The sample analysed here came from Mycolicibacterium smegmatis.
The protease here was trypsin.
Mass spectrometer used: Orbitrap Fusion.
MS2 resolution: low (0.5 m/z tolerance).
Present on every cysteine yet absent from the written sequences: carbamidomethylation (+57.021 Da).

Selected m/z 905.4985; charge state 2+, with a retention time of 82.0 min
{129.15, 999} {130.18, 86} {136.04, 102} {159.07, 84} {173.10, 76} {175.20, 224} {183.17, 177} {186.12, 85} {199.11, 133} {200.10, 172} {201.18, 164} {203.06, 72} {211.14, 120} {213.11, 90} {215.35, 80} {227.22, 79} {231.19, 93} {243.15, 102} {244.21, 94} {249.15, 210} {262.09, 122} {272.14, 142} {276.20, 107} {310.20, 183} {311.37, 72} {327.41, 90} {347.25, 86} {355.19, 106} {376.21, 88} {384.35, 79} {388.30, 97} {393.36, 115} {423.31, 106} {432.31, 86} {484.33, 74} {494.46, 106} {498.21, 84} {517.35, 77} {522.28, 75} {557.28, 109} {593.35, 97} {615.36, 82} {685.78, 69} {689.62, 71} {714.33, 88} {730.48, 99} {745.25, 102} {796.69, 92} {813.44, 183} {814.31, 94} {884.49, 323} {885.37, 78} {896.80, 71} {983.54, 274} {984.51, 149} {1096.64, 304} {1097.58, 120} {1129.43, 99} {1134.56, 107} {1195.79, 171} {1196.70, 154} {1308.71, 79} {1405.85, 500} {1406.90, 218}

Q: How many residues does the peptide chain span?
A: 16 residues long.

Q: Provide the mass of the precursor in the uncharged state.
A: M = (m/z − 1.00728) × 2 = 1808.982 Da.

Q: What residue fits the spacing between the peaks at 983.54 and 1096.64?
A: The interval measures 113.10 and matches leucine or isoleucine (L/I), residue mass 113.08.

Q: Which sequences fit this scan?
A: EFKPLVLVAGYSAYPR
Match confidence: firm, 99%

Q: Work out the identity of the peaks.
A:
m/z 136.04: imm(Y)
m/z 175.20: y1
m/z 249.15: a2
m/z 272.14: y2
m/z 388.30: b3-NH3
m/z 484.33: b4-H2O
m/z 593.35: y5
m/z 615.36: b5
m/z 714.33: b6
m/z 813.44: y7
m/z 814.31: y7 13C
m/z 884.49: y8
m/z 885.37: y8 13C
m/z 983.54: y9
m/z 984.51: y9 13C
m/z 1096.64: y10
m/z 1097.58: y10 13C
m/z 1195.79: y11
m/z 1196.70: y11 13C
m/z 1308.71: y12
m/z 1405.85: y13
m/z 1406.90: y13 13C

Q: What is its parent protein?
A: Serine hydroxymethyltransferase (glyA, A0R2V7), residues 223 to 238.

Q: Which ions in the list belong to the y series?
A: y1, y2, y5, y7, y8, y9, y10, y11, y12 and y13.

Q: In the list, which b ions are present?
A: b5 and b6.